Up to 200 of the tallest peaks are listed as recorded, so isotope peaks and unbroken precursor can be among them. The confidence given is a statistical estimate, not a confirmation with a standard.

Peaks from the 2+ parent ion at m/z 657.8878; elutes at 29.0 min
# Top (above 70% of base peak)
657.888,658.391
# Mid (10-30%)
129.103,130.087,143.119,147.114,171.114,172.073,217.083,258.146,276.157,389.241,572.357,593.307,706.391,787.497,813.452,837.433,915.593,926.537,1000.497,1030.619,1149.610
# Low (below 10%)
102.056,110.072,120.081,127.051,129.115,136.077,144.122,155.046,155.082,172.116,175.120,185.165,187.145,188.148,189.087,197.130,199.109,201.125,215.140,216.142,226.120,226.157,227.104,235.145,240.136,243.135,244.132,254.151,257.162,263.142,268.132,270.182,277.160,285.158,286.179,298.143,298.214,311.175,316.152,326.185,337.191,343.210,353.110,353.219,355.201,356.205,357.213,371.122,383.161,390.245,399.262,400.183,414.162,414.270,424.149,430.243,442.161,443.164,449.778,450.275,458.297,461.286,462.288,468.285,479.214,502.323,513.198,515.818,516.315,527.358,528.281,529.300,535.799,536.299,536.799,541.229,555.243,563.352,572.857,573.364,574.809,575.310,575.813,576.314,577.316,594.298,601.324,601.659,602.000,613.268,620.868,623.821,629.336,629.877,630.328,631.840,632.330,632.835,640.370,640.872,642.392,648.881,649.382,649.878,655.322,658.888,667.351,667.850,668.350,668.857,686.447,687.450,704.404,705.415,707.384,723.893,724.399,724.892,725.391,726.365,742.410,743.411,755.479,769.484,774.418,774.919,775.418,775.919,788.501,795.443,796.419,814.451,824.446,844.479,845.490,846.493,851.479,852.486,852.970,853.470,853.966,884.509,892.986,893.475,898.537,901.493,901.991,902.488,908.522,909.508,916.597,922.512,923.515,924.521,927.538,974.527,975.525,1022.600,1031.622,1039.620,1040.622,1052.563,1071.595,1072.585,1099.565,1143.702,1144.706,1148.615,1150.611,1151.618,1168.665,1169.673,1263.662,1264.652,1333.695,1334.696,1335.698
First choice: GNLDKTLAILEK
Est. probability: 0.99
Mass error: +4.2 ppm
Share of listed intensity explained: 54%
Backbone bonds with an ion: 10 of 11
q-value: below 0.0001
Protein match: Aspartokinase (C3Y92_08160, A0A4P6HKY7)
Protein positions: 312-323
Neutral mass: 1313.761 Da
Order not shown by the fragments: G1-N2
Fragment assignments: 147.114 is y1, 276.157 is y2, 389.241 is y3, 502.323 is y4, 686.447 is y6, 787.497 is y7, 915.593 is y8, 458.297 is y8 2+, 1030.619 is y9, 515.818 is y9 2+, 1143.702 is y10, 572.357 is y10 2+, 172.073 is b2, 285.158 is b3, 400.183 is b4, 528.281 is b5, 742.410 is b7, 813.452 is b8, 926.537 is b9, 1039.620 is b10, 1168.665 is b11, 129.103 is y1-H2O, 130.087 is y1-NH3, 258.146 is y2-H2O, 769.484 is y7-H2O, 563.352 is y10-H2O 2+, 620.868 is y11-NH3 2+, 155.046 is b2-NH3, 268.132 is b3-NH3, 383.161 is b4-NH3, 724.399 is b7-H2O, 795.443 is b8-H2O, 796.419 is b8-NH3, 908.522 is b9-H2O, 909.508 is b9-NH3, 1022.600 is b10-NH3, 257.162 is a3, 898.537 is a9, 648.881 is parent-H2O 2+, 649.382 is parent-NH3 2+, 657.888 is parent 2+, 187.145 is TL-CO internal, 197.130 is TL-H2O internal, 215.140 is TL internal, 243.135 is LE internal, 244.132 is DK internal, 286.179 is TLA internal, 298.214 is LAI internal, 357.213 is LDK internal, 399.262 is TLAI internal, 414.270 is KTLA internal, 102.056 is Imm-E, 188.148 is TL-CO internal isotope, 216.142 is TL internal isotope, 277.160 is y2 isotope, 390.245 is y3 isotope, 516.315 is y9 2+ isotope, 572.857 is y10 2+ isotope, 573.364 is y10 2+ 2nd isotope, 649.878 is parent-NH3 2+ isotope, 658.391 is parent 2+ isotope, 658.888 is parent 2+ 2nd isotope, 687.450 is y6 isotope, 743.411 is b7 isotope, 788.501 is y7 isotope, 814.451 is b8 isotope, 916.597 is y8 isotope, 927.538 is b9 isotope, 1031.622 is y9 isotope, 1040.622 is b10 isotope, 1144.706 is y10 isotope, 1169.673 is b11 isotope
Probable co-eluting peptide: SEVYMLYSPAR [z=2] - 175.120 is y1, 217.083 is b2, 316.152 is b3, 343.210 is y3, 430.243 is y4, 479.214 is b4, 593.307 is y5, 706.391 is y6, 837.433 is y7, 1000.497 is y8, 1099.565 is y9

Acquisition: Cleavage enzyme: trypsin. Instrument = Orbitrap Exploris 480; fragmentation = HCD.